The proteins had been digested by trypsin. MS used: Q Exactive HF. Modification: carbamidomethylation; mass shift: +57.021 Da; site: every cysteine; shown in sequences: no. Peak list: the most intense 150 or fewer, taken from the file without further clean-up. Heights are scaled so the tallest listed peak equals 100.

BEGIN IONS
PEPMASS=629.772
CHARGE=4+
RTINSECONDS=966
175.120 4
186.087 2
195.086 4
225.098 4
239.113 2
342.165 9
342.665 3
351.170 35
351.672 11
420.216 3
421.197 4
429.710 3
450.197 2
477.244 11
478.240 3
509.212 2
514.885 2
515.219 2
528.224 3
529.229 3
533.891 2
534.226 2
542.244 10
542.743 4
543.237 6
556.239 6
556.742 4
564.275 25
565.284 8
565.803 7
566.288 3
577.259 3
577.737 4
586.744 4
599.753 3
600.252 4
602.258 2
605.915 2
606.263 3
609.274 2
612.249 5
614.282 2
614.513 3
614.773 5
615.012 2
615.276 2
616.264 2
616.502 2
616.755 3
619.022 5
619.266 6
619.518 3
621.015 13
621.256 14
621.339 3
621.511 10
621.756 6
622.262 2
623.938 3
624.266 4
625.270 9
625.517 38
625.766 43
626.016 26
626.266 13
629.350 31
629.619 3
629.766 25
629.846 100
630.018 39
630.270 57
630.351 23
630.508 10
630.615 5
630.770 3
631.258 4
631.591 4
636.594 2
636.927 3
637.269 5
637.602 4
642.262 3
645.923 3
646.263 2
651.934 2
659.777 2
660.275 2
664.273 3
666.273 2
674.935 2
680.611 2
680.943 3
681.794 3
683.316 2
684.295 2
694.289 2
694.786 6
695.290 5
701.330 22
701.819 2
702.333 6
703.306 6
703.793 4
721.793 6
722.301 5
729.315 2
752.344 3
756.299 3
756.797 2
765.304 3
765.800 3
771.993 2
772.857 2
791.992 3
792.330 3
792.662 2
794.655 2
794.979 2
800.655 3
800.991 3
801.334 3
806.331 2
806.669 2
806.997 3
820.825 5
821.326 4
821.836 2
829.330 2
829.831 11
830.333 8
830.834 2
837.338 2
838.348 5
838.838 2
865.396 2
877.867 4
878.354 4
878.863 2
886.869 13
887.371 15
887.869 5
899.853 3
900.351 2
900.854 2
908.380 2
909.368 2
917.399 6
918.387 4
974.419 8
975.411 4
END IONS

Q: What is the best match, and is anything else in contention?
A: VSQDRDSEGHSEDSER(cit)HSGSASR (good)

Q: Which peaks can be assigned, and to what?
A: {"175.120": "y1", "420.216": "y4", "477.244": "y5", "564.275": "y6", "429.710": "y8^2", "659.777": "y12^2", "703.306": "y13^2", "514.885": "y14^3", "533.891": "y15^3", "806.331": "y22^3", "701.330": "b6", "351.170": "b6^2", "917.399": "b8", "974.419": "b9", "556.239": "b10^2", "599.753": "b11^2", "664.273": "b12^2", "721.793": "b13^2", "765.304": "b14^2", "829.831": "b15^2", "908.380": "b16^2", "605.915": "b16^3", "680.611": "b18^3", "421.197": "y8-NH3^2", "529.229": "y10-NH3^2", "586.744": "y11-NH3^2", "694.289": "y13-H2O^2", "694.786": "y13-NH3^2", "683.316": "b6-H2O", "684.295": "b6-NH3", "342.165": "b6-H2O^2", "450.197": "b8-H2O^2", "756.299": "b14-H2O^2", "820.825": "b15-H2O^2", "899.853": "b16-NH3^2", "625.270": "prec-H2O^4", "625.517": "prec-NH3^4", "629.766": "prec^4", "195.086": "int. GH", "225.098": "int. HS", "515.219": "int. QDRD", "342.665": "b6-H2O^2 isotope", "351.672": "b6^2 isotope", "534.226": "y15^3 isotope", "556.742": "b10^2 isotope", "600.252": "b11^2 isotope", "625.766": "prec-NH3^4 isotope", "626.016": "prec-NH3^4 2nd isotope", "626.266": "prec-NH3^4 3rd isotope", "630.018": "prec^4 isotope", "630.270": "prec^4 2nd isotope", "660.275": "y12^2 isotope", "680.943": "b18^3 isotope", "695.290": "y13-NH3^2 isotope", "702.333": "b6 isotope", "722.301": "b13^2 isotope", "756.797": "b14-H2O^2 isotope", "765.800": "b14^2 isotope", "806.669": "y22^3 isotope", "806.997": "y22^3 2nd isotope", "821.326": "b15-H2O^2 isotope", "830.333": "b15^2 isotope", "830.834": "b15^2 2nd isotope", "900.351": "b16-NH3^2 isotope", "900.854": "b16-NH3^2 2nd isotope"}

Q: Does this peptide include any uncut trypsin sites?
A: 1 skipped, after R5.

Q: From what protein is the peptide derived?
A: Filaggrin (FLG, P20930), residues 297 to 319.

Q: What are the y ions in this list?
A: y1, y4, y5, y6, y8, y12, y13, y14, y15 and y22.

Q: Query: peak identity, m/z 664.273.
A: It is b12^2 at m/z 664.273: the first 12 residues (VSQDRDSEGHSE), charge 2+.